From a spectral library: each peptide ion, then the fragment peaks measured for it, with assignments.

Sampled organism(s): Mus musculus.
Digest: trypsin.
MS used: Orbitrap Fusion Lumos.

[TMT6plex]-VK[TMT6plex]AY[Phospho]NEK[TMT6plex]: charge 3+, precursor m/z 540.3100
110.071; 1.5
155.126; 1.8
156.123; 2.3
158.136; 1.9
159.133; 1.1
173.149; 4.4
175.156; 1.5
176.159; 2.7
178.327; 1.6
186.153; 1.2
230.170; 31.4 <tag ion>
248.181; 1.2
301.059; 1.5
301.243; 5.7 <a1>
313.243; 1.5
329.238; 6.6 <b1>
329.754; 4.2
343.752; 7.8 <b2 2+>
365.273; 3.1
376.276; 11.1 <y1>
379.270; 3.4 <b3 2+>
382.704; 2.0
431.692; 1.7
441.789; 1.1
446.804; 1.6
460.802; 1.1
463.307; 5.3
463.954; 1.3
473.328; 1.4
484.748; 1.5
486.789; 1.4
487.307; 1.2 <y2-H2O>
498.320; 2.6
500.785; 2.3 <b4 2+>
505.318; 3.0 <y2>
507.651; 12.5 <precursor-H3PO4 3+>
509.299; 1.4
513.320; 4.5
513.655; 100.0
517.823; 1.5
524.975; 4.3
531.380; 1.6
533.737; 3.0
534.307; 8.0 <precursor-H2O 3+>
557.806; 3.5 <b5 2+>
560.324; 1.5
568.347; 1.2
569.258; 1.2
577.780; 7.7
578.334; 5.0
582.344; 3.2
586.785; 2.1
591.350; 2.6
602.335; 1.1 <y3-NH3>
605.861; 2.0
608.329; 2.1
610.856; 1.8
613.299; 1.3
616.352; 19.6
619.361; 4.3 <y3>
622.327; 5.6 <b6 2+>
626.768; 5.5
630.840; 1.4
631.333; 6.0
638.668; 1.7
645.846; 8.3 <y6 2+>
646.392; 1.5
650.838; 1.1
655.397; 3.9
662.288; 1.8
669.917; 1.1
674.905; 1.6
681.910; 1.3
682.409; 6.3
683.414; 7.3
690.915; 4.9
691.415; 11.2
692.420; 14.9
695.380; 7.0
697.412; 1.6
706.392; 1.7
714.886; 1.3
722.387; 6.7
722.887; 7.3
723.892; 9.9
730.899; 8.6
731.398; 26.5
732.403; 31.7
732.903; 33.6
736.391; 1.2
782.421; 1.2
853.460; 1.5
862.388; 3.2 <y4>
933.426; 8.2 <y5>
1136.565; 1.2
1292.655; 1.2
1304.661; 2.5
1306.663; 1.1
1308.681; 3.3
1310.675; 2.6
Estimated probability: 99%

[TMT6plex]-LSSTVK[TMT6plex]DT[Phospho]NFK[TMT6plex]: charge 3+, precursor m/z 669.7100
156.123; 1.1
173.149; 1.9
176.160; 1.1
178.326; 1.2
230.170; 15.5 <tag ion>
248.181; 1.4
315.259; 2.4 <a1>
343.254; 4.2 <b1>
376.276; 5.7 <y1>
430.287; 1.8 <b2>
517.319; 1.0 <b3>
523.345; 2.1 <y2>
537.850; 2.4 <b6 2+>
546.363; 1.3
595.364; 11.6 <b7 2+>
596.858; 1.3 <y6-H3PO4 2+>
618.366; 2.4 <b4>
622.376; 2.3
627.719; 2.0
631.047; 8.9
636.716; 3.6
636.883; 7.6 <b8-H3PO4 2+>
637.051; 100.0 <precursor-H3PO4 3+>
637.351; 3.0
642.720; 2.1
643.054; 48.4
663.706; 4.8 <precursor-H2O 3+>
693.904; 1.6 <b9-H3PO4 2+>
717.435; 1.8 <b5>
720.424; 4.5 <y4-H3PO4>
728.047; 2.8
738.435; 1.8
740.433; 1.3 <y9-H3PO4 2+>
753.440; 1.7
776.444; 1.7
783.949; 4.5 <y10-H3PO4 2+>
792.955; 1.2
835.451; 2.2 <y5-H3PO4>
840.490; 5.0
849.494; 1.2
867.500; 2.1
868.507; 2.5
869.004; 4.2
876.009; 7.2
876.509; 15.3
877.513; 21.9
885.014; 2.1
885.514; 4.5
886.519; 6.7
892.012; 1.0
917.993; 1.3
924.997; 1.1
925.498; 2.0
926.502; 3.3
1034.602; 1.4
1598.905; 1.1
Estimated probability: 99%

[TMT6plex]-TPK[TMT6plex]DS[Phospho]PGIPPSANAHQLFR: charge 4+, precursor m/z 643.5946
102.055; 3.5
110.071; 15.5 <immonium H>
155.081; 3.9 <int(PG)>
173.150; 3.4
175.119; 9.0 <y1>
178.325; 12.5
183.149; 3.7
195.113; 3.5 <int(PP)>
230.170; 31.2 <tag ion>
237.168; 3.2
248.181; 9.7
264.134; 3.2 <int(PPS-H2O)>
282.145; 6.3 <int(PPS)>
303.223; 3.1 <a1>
322.187; 3.5 <y2>
325.187; 3.9
331.218; 9.5 <b1>
335.172; 4.3
346.883; 3.5
350.698; 8.7 <y5 2+>
353.182; 3.9 <int(PPSA)>
367.270; 3.5
376.276; 13.6
410.560; 3.5
435.271; 9.3 <y3>
443.238; 3.1 <y7 2+>
450.781; 23.3 <b4 2+>
459.813; 4.2
463.306; 3.3
467.225; 6.4 <int(PPSAN)>
472.339; 14.7
473.328; 17.0
485.292; 51.8 <b5-H3PO4 2+>
486.318; 10.7
494.297; 7.7
501.306; 4.3
514.345; 3.6
519.633; 4.1
522.775; 3.3
524.791; 3.7
534.280; 4.8 <b5 2+>
534.982; 4.6
535.317; 4.9
536.368; 3.2
538.262; 5.9 <int(PPSANA)>
548.331; 3.4
553.323; 3.7
562.287; 3.1 <y10-NH3 2+>
562.329; 29.2 <b7-H3PO4 2+>
565.353; 5.2
570.799; 10.8 <y10 2+>
571.335; 9.0
579.350; 16.5
584.894; 7.7
587.368; 10.8
589.700; 3.6
602.310; 3.2 <b7-H2O 2+>
604.874; 30.6
605.695; 3.1
608.305; 6.1
610.813; 9.0 <y11-NH3 2+>
611.036; 21.8
611.316; 25.3 <b7 2+>
613.405; 3.8
613.879; 11.0
614.607; 3.0
614.854; 3.5
617.038; 3.0
618.871; 25.8 <b8-H3PO4 2+>
619.111; 72.1
619.325; 49.1 <y11 2+>
619.363; 100.0
624.104; 4.8
627.876; 11.2
629.873; 15.2
639.339; 3.4 <precursor-NH3 4+>
653.862; 22.1
658.856; 3.8 <b8-H2O 2+>
667.859; 31.3 <b8 2+>
668.116; 3.7
671.383; 3.5
680.885; 3.1
700.389; 16.9 <y5>
736.918; 7.8
737.422; 8.0
765.399; 4.1
767.764; 3.4
771.426; 9.6 <y6>
772.770; 13.0
774.392; 3.5
778.944; 3.4
807.052; 4.2
851.976; 5.7 <b13-H3PO4 2+>
885.467; 11.5 <y7>
887.989; 6.2
956.504; 7.8 <y8>
1026.509; 3.0 <y9-NH3>
1043.536; 11.6 <y9>
1140.589; 25.6 <y10>
1237.641; 12.3 <y11>
Estimated probability: 99%

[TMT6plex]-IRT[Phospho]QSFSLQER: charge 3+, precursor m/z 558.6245
110.071; 10.7
120.081; 15.8 <immonium F>
138.055; 6.1
158.092; 5.6 <y1-NH3>
173.149; 6.7
175.119; 34.0 <y1>
176.160; 5.7
178.326; 29.4
216.042; 5.2
230.170; 98.9 <tag ion>
246.156; 7.3
247.196; 6.7
248.181; 7.3
250.181; 6.9 <b2 2+>
269.125; 5.2
270.108; 5.2
273.212; 5.2
291.700; 33.6 <b3-H3PO4 2+>
301.207; 7.5
301.244; 5.1
313.243; 5.3
315.259; 9.3 <a1>
326.690; 9.7
330.270; 5.2
331.217; 8.1
339.130; 4.7
340.688; 11.3 <b3 2+>
343.254; 25.5 <b1>
358.228; 7.1
367.125; 5.7
376.276; 39.0
384.151; 7.3
417.312; 8.5
430.269; 8.5
432.220; 7.6 <y3>
442.277; 25.1
444.302; 18.7
445.305; 39.9
449.289; 7.7
455.224; 11.7
457.333; 5.3
458.280; 12.9
463.307; 6.9
466.194; 5.0
471.313; 4.7
473.329; 4.4
483.220; 12.7
487.307; 6.6
490.363; 5.0
495.317; 5.8
500.733; 6.3
501.234; 9.3
501.800; 4.6
502.275; 4.7
508.800; 6.0
514.290; 5.2
514.358; 6.3
516.297; 6.1 <b7-H3PO4 2+>
519.961; 15.6
519.985; 5.0
525.965; 100.0 <precursor-H3PO4 3+>
525.990; 79.8
530.310; 5.7
530.353; 6.3
530.393; 14.2
531.968; 94.2
531.993; 33.1
540.336; 5.9
545.304; 8.3 <y4>
546.382; 5.4
546.614; 4.5
549.328; 5.9
549.358; 4.6
549.848; 4.6
552.621; 11.3 <precursor-H2O 3+>
556.277; 7.4 <b7-H2O 2+>
567.845; 27.3
570.642; 4.5
612.821; 4.5 <b8-H2O 2+>
617.356; 10.9
628.386; 6.3
629.858; 5.3
632.337; 28.4 <y5>
636.869; 6.7 <b9-H3PO4 2+>
650.381; 5.5
651.908; 9.1
652.384; 4.6
679.389; 14.3
686.917; 10.2
709.883; 10.3
709.920; 9.4
720.387; 7.2
723.453; 6.4
779.403; 11.0 <y6>
866.435; 17.6 <y7>
886.485; 6.3
957.525; 4.5
958.526; 12.6
961.534; 13.5
994.496; 18.2 <y8>
Estimated probability: 99%

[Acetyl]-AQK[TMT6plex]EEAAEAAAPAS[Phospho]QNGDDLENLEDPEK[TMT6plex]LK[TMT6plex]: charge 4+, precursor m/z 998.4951
102.055; 4.4 <immonium E>
114.055; 3.2 <b1>
141.102; 5.9 <int(AP-CO)>
143.081; 4.6 <int(AA)>
169.097; 6.8 <int(AP)>
178.323; 14.1
201.087; 14.0 <int(EA)>
230.170; 16.2 <tag ion>
238.118; 4.9
242.113; 9.2 <b2>
255.145; 3.9
259.092; 5.0 <int(EE)>
272.124; 12.6 <int(EAA)>
300.189; 13.1 <b3 2+>
308.186; 2.8
312.119; 2.7 <int(EEA-H2O)>
330.129; 4.4 <int(EEA)>
336.095; 3.7 <int(PAS[Phospho])>
343.161; 3.1 <int(AAEA)>
364.710; 18.2 <b4 2+>
366.177; 10.1
372.708; 5.5
376.275; 14.7 <y1>
408.226; 3.8
423.812; 5.3 <y3 2+>
429.232; 37.8 <b5 2+>
455.745; 2.9 <b6-H2O 2+>
464.177; 2.7
464.750; 45.8 <b6 2+>
481.204; 10.1
487.308; 3.3 <int(K[TMT6plex]E)>
489.360; 9.0 <y2>
500.269; 27.8 <b7 2+>
508.266; 2.9
536.359; 7.3
536.860; 100.0 <y5 2+>
564.790; 11.9 <b8 2+>
579.180; 5.4
584.360; 3.6 <int(PEK[TMT6plex])>
594.373; 11.7 <y6 2+>
599.371; 25.8 <b3>
600.309; 5.2 <b9 2+>
616.350; 6.4 <int(K[TMT6plex]EE)>
653.252; 5.8
658.894; 7.9 <y7 2+>
687.387; 4.7 <int(K[TMT6plex]EEA)>
697.443; 3.2 <int(PEK[TMT6plex]L)>
700.418; 3.0 <a4>
715.438; 6.2 <y8 2+>
728.414; 19.2 <b4>
768.279; 6.9
772.458; 15.6 <y9 2+>
829.461; 3.8 <a5>
836.979; 11.9 <y10 2+>
846.101; 6.1
846.616; 6.5 <y3>
851.774; 17.2
857.456; 37.7 <b5>
875.453; 2.8
881.362; 3.1
884.432; 4.8
887.466; 3.5
893.521; 14.2 <y11 2+>
900.497; 4.7 <a6>
914.586; 3.9
915.586; 8.8
917.594; 4.1
918.594; 6.9
928.493; 42.1 <b6>
951.034; 12.3 <y12 2+>
958.240; 9.6
958.492; 19.0
958.740; 14.7
962.494; 3.6
962.745; 7.7
962.996; 5.5
971.535; 3.9
1008.548; 5.5 <y13 2+>
1009.843; 3.9
1010.406; 3.8
1028.052; 3.8 <y14-H2O 2+>
1037.058; 22.5 <y14 2+>
1071.709; 4.2
1072.712; 64.3 <y5>
1086.062; 4.4
1094.572; 13.4
1100.576; 4.8 <a8>
1128.572; 27.4 <b8>
1184.603; 3.3
1187.738; 9.6 <y6>
1193.112; 7.7
1199.609; 23.1 <b9>
1268.650; 3.9
1270.646; 29.3 <b10>
1277.156; 12.8
1313.687; 3.9 <a11>
1316.779; 5.5 <y7>
1341.682; 29.6 <b11>
1429.866; 3.5 <y8>
1481.600; 5.6
Estimated probability: 90%